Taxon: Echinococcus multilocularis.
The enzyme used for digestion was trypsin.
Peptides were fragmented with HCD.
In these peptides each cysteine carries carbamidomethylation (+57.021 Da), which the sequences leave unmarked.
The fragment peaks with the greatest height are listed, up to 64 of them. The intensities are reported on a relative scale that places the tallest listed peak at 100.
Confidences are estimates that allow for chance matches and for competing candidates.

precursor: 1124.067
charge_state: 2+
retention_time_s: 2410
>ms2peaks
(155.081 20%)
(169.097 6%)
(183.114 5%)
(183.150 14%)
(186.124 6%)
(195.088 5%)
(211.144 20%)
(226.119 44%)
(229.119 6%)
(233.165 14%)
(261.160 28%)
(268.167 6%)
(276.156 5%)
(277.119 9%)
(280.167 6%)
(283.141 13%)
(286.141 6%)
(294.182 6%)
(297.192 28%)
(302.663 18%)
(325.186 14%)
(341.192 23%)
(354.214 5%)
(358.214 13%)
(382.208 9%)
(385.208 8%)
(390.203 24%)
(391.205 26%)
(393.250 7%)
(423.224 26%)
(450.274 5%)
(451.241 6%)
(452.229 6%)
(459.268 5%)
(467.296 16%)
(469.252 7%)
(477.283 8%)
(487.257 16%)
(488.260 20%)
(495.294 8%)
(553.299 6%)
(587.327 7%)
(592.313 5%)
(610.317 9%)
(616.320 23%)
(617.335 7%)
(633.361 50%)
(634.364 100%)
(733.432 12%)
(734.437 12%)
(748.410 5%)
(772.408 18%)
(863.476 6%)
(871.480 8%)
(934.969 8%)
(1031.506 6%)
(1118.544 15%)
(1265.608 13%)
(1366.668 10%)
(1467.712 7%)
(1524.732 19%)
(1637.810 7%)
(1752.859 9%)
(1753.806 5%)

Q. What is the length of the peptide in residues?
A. Length: 22 residues.

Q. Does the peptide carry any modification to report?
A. None to report.

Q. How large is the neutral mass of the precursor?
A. Neutral mass = 2 × (m/z − 1.00728) = 2246.119 Da.

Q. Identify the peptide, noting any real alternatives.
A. GPAVGIDLGTTFSCVGVFQHGK (0.99)

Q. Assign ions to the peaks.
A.
341.192: y3
469.252: y4
616.320: y5
772.408: y7
871.480: y8
1031.506: y9
1118.544: y10
1265.608: y11
1366.668: y12
1467.712: y13
1524.732: y14
1637.810: y15
1752.859: y16
155.081: b2
226.119: b3
325.186: b4
382.208: b5
495.294: b6
610.317: b7
186.124: y2-H2O
451.241: y4-H2O
452.229: y4-NH3
477.283: b6-H2O
592.313: b7-H2O
863.476: b10-H2O
297.192: a4
354.214: a5
467.296: a6
268.167: internal-PAV
286.141: internal-GID
385.208: internal-VGID
553.299: internal-PAVGID

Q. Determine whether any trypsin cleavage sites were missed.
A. No.

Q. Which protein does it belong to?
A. Heat shock 70 kDa protein 4 (EmuJ_001085400, A0A068YEZ5), residues 4 to 25.

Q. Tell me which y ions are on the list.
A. y3, y4, y5, y7, y8, y9, y10, y11, y12, y13, y14, y15 and y16.

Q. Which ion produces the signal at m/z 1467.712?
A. At m/z 1467.712 the ion is y13, which denotes the last 13 residues (TTFSCVGVFQHGK), charge 1+.